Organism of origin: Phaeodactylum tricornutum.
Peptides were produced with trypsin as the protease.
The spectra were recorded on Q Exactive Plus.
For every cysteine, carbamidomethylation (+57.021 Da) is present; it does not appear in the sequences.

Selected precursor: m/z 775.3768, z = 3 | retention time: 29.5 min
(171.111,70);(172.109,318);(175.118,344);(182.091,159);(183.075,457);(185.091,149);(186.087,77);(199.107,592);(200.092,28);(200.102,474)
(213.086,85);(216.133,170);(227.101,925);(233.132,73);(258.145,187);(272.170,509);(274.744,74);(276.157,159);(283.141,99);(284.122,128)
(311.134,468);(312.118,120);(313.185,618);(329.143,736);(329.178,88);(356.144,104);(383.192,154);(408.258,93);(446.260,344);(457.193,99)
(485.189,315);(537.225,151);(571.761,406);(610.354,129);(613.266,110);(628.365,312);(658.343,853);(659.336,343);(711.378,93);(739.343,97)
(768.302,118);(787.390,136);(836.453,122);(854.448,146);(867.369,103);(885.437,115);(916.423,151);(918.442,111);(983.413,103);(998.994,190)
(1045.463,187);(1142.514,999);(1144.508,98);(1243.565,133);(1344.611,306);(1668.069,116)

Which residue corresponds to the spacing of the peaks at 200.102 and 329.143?
Taking the difference yields 129.041, in agreement with glutamate (E), residue mass 129.043.

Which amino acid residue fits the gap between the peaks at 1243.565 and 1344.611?
Observed 101.046, residue mass 101.048, matched to threonine (T).

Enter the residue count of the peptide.
Its length is 21 residues.

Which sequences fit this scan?
QAEPEPSKITTPEEEPDAVEK (0.99)

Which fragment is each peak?
m/z 171.111: int. AV
m/z 172.109: a2
m/z 182.091: b2-H2O
m/z 183.075: b2-NH3
m/z 185.091: int. PS
m/z 199.107: int. TP
m/z 200.102: b2
m/z 213.086: int. PD
m/z 216.133: int. SK
m/z 227.101: int. EP
m/z 258.145: y2-H2O
m/z 276.157: y2
m/z 284.122: int. PDA
m/z 311.134: b3-H2O
m/z 312.118: b3-NH3
m/z 313.185: int. PSK
m/z 329.143: b3
m/z 356.144: int. EPE
m/z 383.192: int. PDAV
m/z 446.260: y4
m/z 457.193: int. TPEE
m/z 485.189: int. PEEE
m/z 537.225: b5-H2O
m/z 571.761: y10^2
m/z 628.365: int. PSKITT
m/z 658.343: y6
m/z 787.390: y7
m/z 885.437: y16^2
m/z 916.423: y8
m/z 1045.463: y9
m/z 1142.514: y10
m/z 1243.565: y11
m/z 1344.611: y12

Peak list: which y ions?
y2, y4, y6, y7, y8, y9, y10, y11, y12 and y16.

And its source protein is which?
TLDc domain-containing protein (PTTT1_LOCUS13515, A0A8J9X1U5), residues 50 to 70.

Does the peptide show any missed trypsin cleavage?
1, C-terminal to K8.